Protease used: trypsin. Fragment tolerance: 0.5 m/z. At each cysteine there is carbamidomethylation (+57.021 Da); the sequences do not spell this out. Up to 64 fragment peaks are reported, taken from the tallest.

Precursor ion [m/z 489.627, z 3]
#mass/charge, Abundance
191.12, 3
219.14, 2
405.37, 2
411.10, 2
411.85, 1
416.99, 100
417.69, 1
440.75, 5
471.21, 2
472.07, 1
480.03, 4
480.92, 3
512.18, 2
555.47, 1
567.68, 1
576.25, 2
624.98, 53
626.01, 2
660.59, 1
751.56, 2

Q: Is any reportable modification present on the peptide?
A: Affirmative: a heavy SILAC label on K5, a heavy SILAC label on K6 and a heavy SILAC label on R12.

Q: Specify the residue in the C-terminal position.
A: Arginine, written R.

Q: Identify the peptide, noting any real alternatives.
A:
1) FAPQK(+8)K(+8)PVQIER(+10), probability 99%

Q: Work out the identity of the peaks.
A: 751.56 y6, 624.98 y10++, 416.99 y10+++, 440.75 y11+++, 219.14 b2, 191.12 a2

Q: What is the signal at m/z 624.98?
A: m/z 624.98 represents y10++, namely the last 10 residues (PQKKPVQIER), charge 2+.

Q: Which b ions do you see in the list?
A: b2.

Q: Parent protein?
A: Glutathione peroxidase homolog BsaA (bsaA, P64290), residues 141 to 152.